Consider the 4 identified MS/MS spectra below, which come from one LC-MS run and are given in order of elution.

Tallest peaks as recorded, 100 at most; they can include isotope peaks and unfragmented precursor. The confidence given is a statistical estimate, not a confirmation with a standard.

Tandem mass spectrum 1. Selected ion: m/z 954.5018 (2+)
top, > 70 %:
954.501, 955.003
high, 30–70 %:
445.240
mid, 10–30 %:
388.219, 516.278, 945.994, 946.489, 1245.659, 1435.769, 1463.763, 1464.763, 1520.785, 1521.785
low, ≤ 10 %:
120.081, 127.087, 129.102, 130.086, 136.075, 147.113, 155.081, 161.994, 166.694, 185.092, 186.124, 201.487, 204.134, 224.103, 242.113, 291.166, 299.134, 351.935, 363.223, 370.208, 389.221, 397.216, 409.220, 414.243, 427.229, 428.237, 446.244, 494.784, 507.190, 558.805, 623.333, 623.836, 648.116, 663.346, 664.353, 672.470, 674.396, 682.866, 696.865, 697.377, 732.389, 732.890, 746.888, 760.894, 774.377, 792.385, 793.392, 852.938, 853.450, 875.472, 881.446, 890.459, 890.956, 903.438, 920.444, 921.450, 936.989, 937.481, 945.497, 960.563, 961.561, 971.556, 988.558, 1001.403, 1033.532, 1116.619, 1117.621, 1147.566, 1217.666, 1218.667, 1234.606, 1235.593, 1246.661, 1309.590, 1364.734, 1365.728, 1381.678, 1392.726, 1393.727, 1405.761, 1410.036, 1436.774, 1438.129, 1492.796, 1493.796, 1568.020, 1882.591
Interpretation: KRELFSNLQEFAGPSGK (prob. 0.99)
Explained peaks: prec++ at 954.501, prec++ iso1 at 955.003, y5 at 445.240, y4 at 388.219, prec-NH3++ at 945.994, b12 at 1463.763, b13 at 1520.785, y6 at 516.278, a12 at 1435.769, b10 at 1245.659, prec-NH3++ iso1 at 946.489, b13 iso1 at 1521.785, b12 iso1 at 1464.763, y2 at 204.134, y7 at 663.346, prec-H2O++ at 945.497, b11 at 1392.726, a11 at 1364.734, b10 iso1 at 1246.661, a12 iso1 at 1436.774, y1-H2O at 129.102, b9 at 1116.619, b11 iso1 at 1393.727, a10 at 1217.666, y8 at 792.385, a8 at 960.563, y5 iso1 at 446.244, y4-H2O at 370.208, a11 iso1 at 1365.728, b13++ at 760.894, b7 at 875.472, b10++ at 623.333, b9 iso1 at 1117.621, b5 at 674.396, y3 at 291.166, y16++ at 890.459, y5-H2O at 427.229, b12++ at 732.389, b11++ at 696.865, internal GP-CO at 127.087, y9 at 920.444, y2-H2O at 186.124, a8 iso1 at 961.561, Imm-F at 120.081, internal GP at 155.081, b8 at 988.558, b12++ iso1 at 732.890, internal GPS at 242.113, y16++ iso1 at 890.956, y8-H2O at 774.377, y1 at 147.113, a10 iso1 at 1218.667, internal GPS-H2O at 224.103, y10 at 1033.532, b15++ at 852.938, b16++ at 881.446, y13 at 1381.678, internal PS at 185.092, y4 iso1 at 389.221, y12 at 1234.606, a13 at 1492.796, y1-NH3 at 130.086, y8 iso1 at 793.392, internal GPSG at 299.134, b9++ at 558.805, b10++ iso1 at 623.836, b8++ at 494.784, y7 iso1 at 664.353, y11 at 1147.566, b3 at 414.243, y9 iso1 at 921.450, b3-NH3 at 397.216

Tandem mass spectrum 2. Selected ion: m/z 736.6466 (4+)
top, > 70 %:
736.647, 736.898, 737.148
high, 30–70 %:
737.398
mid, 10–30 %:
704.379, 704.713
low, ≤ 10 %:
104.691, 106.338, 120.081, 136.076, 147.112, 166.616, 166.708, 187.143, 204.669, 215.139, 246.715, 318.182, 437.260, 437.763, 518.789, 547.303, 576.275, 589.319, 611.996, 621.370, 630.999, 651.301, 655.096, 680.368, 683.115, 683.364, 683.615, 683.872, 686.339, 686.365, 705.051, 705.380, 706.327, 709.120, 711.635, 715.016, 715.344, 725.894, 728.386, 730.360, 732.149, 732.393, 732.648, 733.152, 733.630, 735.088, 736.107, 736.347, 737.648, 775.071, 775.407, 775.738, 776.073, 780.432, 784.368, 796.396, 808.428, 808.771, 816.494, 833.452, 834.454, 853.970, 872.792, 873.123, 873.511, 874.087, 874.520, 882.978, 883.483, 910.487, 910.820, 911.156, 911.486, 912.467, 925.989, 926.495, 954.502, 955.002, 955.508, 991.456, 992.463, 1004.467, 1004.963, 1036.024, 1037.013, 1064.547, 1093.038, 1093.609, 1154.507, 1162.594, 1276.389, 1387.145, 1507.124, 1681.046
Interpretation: TLIGHVPDQREIISFGSGYGGNSLLGKK (prob. 0.99)
Explained peaks: prec++++ iso1 at 736.898, prec++++ iso2 at 737.148, prec++++ at 736.647, prec++++ iso3 at 737.398, y20+++ iso1 at 704.713, y20+++ at 704.379, b18++ at 954.502, Imm-Y at 136.076, b8 at 833.452, y25+++ iso1 at 873.123, y26++++ iso1 at 683.364, prec-NH3++++ at 732.393, y20+++ iso2 at 705.051, b18++ iso1 at 955.002, y26+++ iso2 at 911.156, y9 at 873.511, y26++++ at 683.115, y25+++ at 872.792, y22+++ at 775.071, y26++++ iso2 at 683.615, y11++ at 547.303, b18++ iso2 at 955.508, y20+++ iso3 at 705.380, y9 iso1 at 874.520, y26+++ iso1 at 910.820, y9++ at 437.260, y26++++ iso3 at 683.872, Imm-F at 120.081, b2 at 215.139, b6 at 621.370, prec-NH3++++ iso1 at 732.648, y10++ at 518.789, a2 at 187.143, y22+++ iso1 at 775.407, y9++ iso1 at 437.763, b19++ at 1036.024, b17++ at 925.989, y26+++ at 910.487, prec-H2O++++ at 732.149, y8 at 816.494, b12++ at 680.368, y22+++ iso2 at 775.738, y22+++ iso3 at 776.073, b8 iso1 at 834.454, y26+++ iso3 at 911.486, y11 at 1093.609, b13-NH3++ at 728.386, b17++ iso1 at 926.495, b20++ at 1064.547, b15++ at 853.970, y1 at 147.112, b14++ at 780.432, y3++ at 166.616, b21++ at 1093.038

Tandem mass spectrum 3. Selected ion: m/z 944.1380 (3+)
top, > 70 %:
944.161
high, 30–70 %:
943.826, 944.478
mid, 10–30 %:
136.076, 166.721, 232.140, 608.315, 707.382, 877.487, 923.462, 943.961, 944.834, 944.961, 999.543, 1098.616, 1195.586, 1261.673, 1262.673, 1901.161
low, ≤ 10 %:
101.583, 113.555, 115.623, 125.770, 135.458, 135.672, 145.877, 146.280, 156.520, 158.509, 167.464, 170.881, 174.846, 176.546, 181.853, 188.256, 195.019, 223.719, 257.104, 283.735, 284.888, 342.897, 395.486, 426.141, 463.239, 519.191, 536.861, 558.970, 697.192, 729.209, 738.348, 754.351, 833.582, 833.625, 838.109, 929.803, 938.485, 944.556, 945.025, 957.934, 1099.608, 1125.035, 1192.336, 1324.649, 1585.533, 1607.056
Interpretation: FGPIRIWEVYGSTEGNM(+15.99)GLVNYVGR (prob. 0.90)
Explained peaks: y5 at 608.315, y2 at 232.140, y6 at 707.382, b9 at 1098.616, b8 at 999.543, y11 at 1195.586, y8 at 877.487, b10 iso1 at 1262.673, b10 at 1261.673, Imm-Y at 136.076

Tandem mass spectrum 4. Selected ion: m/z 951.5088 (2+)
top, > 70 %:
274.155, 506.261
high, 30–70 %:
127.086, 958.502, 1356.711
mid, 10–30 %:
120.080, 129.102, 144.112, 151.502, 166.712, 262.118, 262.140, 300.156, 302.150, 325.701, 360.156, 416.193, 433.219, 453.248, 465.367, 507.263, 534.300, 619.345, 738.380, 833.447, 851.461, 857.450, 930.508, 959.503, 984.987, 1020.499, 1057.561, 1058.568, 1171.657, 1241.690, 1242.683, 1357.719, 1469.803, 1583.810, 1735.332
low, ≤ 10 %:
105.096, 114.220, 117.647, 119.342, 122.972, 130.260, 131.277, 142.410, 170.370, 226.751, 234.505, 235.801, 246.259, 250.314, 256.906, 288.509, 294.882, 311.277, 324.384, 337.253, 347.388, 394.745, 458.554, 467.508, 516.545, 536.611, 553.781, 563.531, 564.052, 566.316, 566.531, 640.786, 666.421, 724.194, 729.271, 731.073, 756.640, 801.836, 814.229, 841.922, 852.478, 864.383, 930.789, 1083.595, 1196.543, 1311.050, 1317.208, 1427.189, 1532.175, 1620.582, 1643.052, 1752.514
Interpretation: (+43.01)-KFNLDALVTHTLPFDK (prob. 0.90) or K(+43.01)FNLDALVTHTLPFDK (prob. 0.10)
Explained peaks (top candidate): y4 at 506.261, y12 at 1356.711, y8 at 958.502, b2-NH3 at 302.150, y8 iso1 at 959.503, y2 at 262.140, Imm-F at 120.080, y9 at 1057.561, y4 iso1 at 507.263, y1-H2O at 129.102, y7 at 857.450, b3-NH3 at 416.193, y11 at 1241.690, y5 at 619.345, y12 iso1 at 1357.719, y9 iso1 at 1058.568, internal PFD at 360.156, y11 iso1 at 1242.683, b3 at 433.219, y13 at 1469.803, internal THTL at 453.248, a1 at 144.112, internal LDA at 300.156

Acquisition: This one is from Homo sapiens. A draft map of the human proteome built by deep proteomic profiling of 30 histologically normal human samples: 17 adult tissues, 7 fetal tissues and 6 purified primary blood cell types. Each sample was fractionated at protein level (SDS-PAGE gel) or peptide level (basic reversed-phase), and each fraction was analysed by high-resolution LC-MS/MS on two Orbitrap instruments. Enzymatic digestion was performed using trypsin. The fragments were produced by HCD.